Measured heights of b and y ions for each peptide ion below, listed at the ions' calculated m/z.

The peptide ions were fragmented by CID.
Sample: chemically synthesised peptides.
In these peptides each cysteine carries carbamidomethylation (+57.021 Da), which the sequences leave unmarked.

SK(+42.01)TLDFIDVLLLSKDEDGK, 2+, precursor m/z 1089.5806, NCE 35
mz[359.19] = 9 b3;
mz[448.20] = 11 y4;
mz[472.28] = 4 b4;
mz[502.77] = 4 y9^2;
mz[531.28] = 6 b9^2;
mz[559.31] = 4 y10^2;
mz[563.23] = 25 y5;
mz[587.30] = 18 b5;
mz[587.82] = 5 b10^2;
mz[608.84] = 4 y11^2;
mz[644.36] = 4 b11^2;
mz[666.36] = 2 y12^2;
mz[691.33] = 22 y6;
mz[700.91] = 5 b12^2;
mz[722.90] = 3 y13^2;
mz[734.37] = 10 b6;
mz[744.42] = 5 b13^2;
mz[778.36] = 100 y7;
mz[796.43] = 21 y14^2;
mz[808.47] = 2 b14^2;
mz[847.46] = 19 b7;
mz[853.95] = 5 y15^2;
mz[865.98] = 7 b15^2;
mz[891.44] = 72 y8;
mz[910.49] = 19 y16^2;
mz[930.50] = 8 b16^2;
mz[961.01] = 46 y17^2;
mz[962.48] = 32 b8;
mz[1004.53] = 77 y9;
mz[1016.53] = 23 b18^2;
mz[1061.55] = 45 b9;
mz[1117.61] = 70 y10;
mz[1174.64] = 14 b10;
mz[1216.68] = 79 y11;
mz[1287.72] = 11 b11;
mz[1331.71] = 72 y12;
mz[1400.80] = 8 b12;
mz[1444.79] = 40 y13;
mz[1487.84] = 4 b13;
mz[1591.86] = 53 y14;
mz[1615.93] = 6 b14;
mz[1706.88] = 26 y15;
mz[1730.96] = 20 b15;
mz[1819.97] = 11 y16;
mz[1860.00] = 8 b16;
mz[1921.02] = 5 y17;
mz[1975.03] = 24 b17

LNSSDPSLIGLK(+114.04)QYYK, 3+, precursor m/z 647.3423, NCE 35
mz[228.13] = 4 b2;
mz[310.18] = 2 y2;
mz[315.17] = 2 b3;
mz[422.22] = 1 y5^2;
mz[473.24] = 2 y3;
mz[478.76] = 2 y6^2;
mz[507.27] = 9 y7^2;
mz[517.23] = 2 b5;
mz[563.82] = 3 y8^2;
mz[601.30] = 4 y4;
mz[620.36] = 1 y9^2;
mz[712.40] = 35 y11^2;
mz[769.91] = 17 y12^2;
mz[813.43] = 9 y13^2;
mz[814.39] = 9 b8;
mz[843.44] = 6 y5;
mz[856.95] = 100 y14^2;
mz[897.46] = 1 b15^2;
mz[913.97] = 8 y15^2;
mz[927.48] = 1 b9;
mz[956.52] = 2 y6;
mz[1013.54] = 11 y7;
mz[1126.63] = 2 y8

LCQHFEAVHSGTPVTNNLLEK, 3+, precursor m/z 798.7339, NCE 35
mz[270.12] = 1 b4^2;
mz[274.12] = 4 b2;
mz[276.16] = 4 y2;
mz[343.66] = 2 b5^2;
mz[365.71] = 1 y6^2;
mz[389.24] = 4 y3;
mz[402.18] = 3 b3;
mz[408.18] = 2 b6^2;
mz[443.70] = 2 b7^2;
mz[465.77] = 1 y8^2;
mz[502.32] = 2 y4;
mz[514.29] = 15 y9^2;
mz[539.24] = 13 b4;
mz[561.76] = 34 b9^2;
mz[564.82] = 1 y10^2;
mz[593.33] = 2 y11^2;
mz[605.28] = 27 b10^2;
mz[616.37] = 7 y5;
mz[633.79] = 20 b11^2;
mz[636.84] = 3 y12^2;
mz[684.31] = 84 b12^2;
mz[686.31] = 12 b5;
mz[705.37] = 11 y13^2;
mz[730.41] = 8 y6;
mz[732.84] = 4 b13^2;
mz[754.91] = 11 y14^2;
mz[782.37] = 20 b14^2;
mz[790.43] = 23 y15^2;
mz[815.35] = 11 b6;
mz[831.46] = 18 y7;
mz[832.90] = 9 b15^2;
mz[854.95] = 14 y16^2;
mz[886.39] = 8 b7;
mz[889.92] = 6 b16^2;
mz[928.48] = 17 y17^2;
mz[930.53] = 9 y8;
mz[946.94] = 10 b17^2;
mz[985.46] = 31 b8;
mz[997.01] = 33 y18^2;
mz[1003.48] = 16 b18^2;
mz[1027.58] = 100 y9;
mz[1060.02] = 9 b19^2;
mz[1061.04] = 21 y19^2;
mz[1122.51] = 8 b9;
mz[1124.54] = 18 b20^2;
mz[1128.63] = 9 y10;
mz[1141.06] = 3 y20^2;
mz[1185.65] = 17 y11;
mz[1209.55] = 2 b10;
mz[1266.57] = 2 b11;
mz[1272.68] = 21 y12;
mz[1367.62] = 5 b12;
mz[1409.74] = 2 y13

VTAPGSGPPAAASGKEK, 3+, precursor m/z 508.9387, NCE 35
mz[201.12] = 9 b2;
mz[272.16] = 3 b3;
mz[550.29] = 2 y12^2;
mz[578.80] = 7 y13^2;
mz[627.33] = 100 y14^2;
mz[662.85] = 98 y15^2;
mz[713.37] = 13 y16^2

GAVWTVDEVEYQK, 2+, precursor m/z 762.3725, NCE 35
mz[228.13] = 3 b3;
mz[275.17] = 6 y2;
mz[414.21] = 16 b4;
mz[438.23] = 53 y3;
mz[515.26] = 19 b5;
mz[567.28] = 74 y4;
mz[614.33] = 26 b6;
mz[648.81] = 44 y10^2;
mz[666.35] = 24 y5;
mz[698.34] = 25 y11^2;
mz[729.36] = 8 b7;
mz[795.39] = 18 y6;
mz[858.40] = 11 b8;
mz[910.42] = 100 y7;
mz[957.47] = 35 b9;
mz[1009.48] = 56 y8;
mz[1086.51] = 35 b10;
mz[1110.53] = 68 y9;
mz[1249.57] = 10 b11;
mz[1296.61] = 23 y10;
mz[1377.63] = 16 b12

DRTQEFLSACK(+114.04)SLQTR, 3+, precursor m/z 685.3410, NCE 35
mz[251.12] = 1 b4^2;
mz[259.16] = 8 y4^2;
mz[272.14] = 5 b2;
mz[276.17] = 17 y2;
mz[302.67] = 3 y5^2;
mz[315.65] = 4 b5^2;
mz[373.18] = 7 b3;
mz[389.18] = 5 b6^2;
mz[404.23] = 31 y3;
mz[423.74] = 11 y6^2;
mz[445.72] = 5 b7^2;
mz[489.24] = 8 b8^2;
mz[501.24] = 12 b4;
mz[503.76] = 31 y7^2;
mz[517.31] = 36 y4;
mz[539.28] = 27 y8^2;
mz[582.79] = 40 y9^2;
mz[604.34] = 100 y5;
mz[630.28] = 44 b5;
mz[639.34] = 28 y10^2;
mz[712.87] = 9 y11^2;
mz[725.84] = 13 b11^2;
mz[769.36] = 7 b12^2;
mz[777.35] = 41 b6;
mz[825.90] = 9 b13^2;
mz[841.42] = 27 y13^2;
mz[846.48] = 44 y6;
mz[890.44] = 80 b7;
mz[891.94] = 23 y14^2;
mz[940.45] = 8 b15^2;
mz[969.99] = 4 y15^2;
mz[977.47] = 27 b8;
mz[1006.51] = 31 y7;
mz[1048.51] = 37 b9;
mz[1077.55] = 12 y8;
mz[1164.58] = 17 y9;
mz[1208.54] = 11 b10;
mz[1277.66] = 3 y10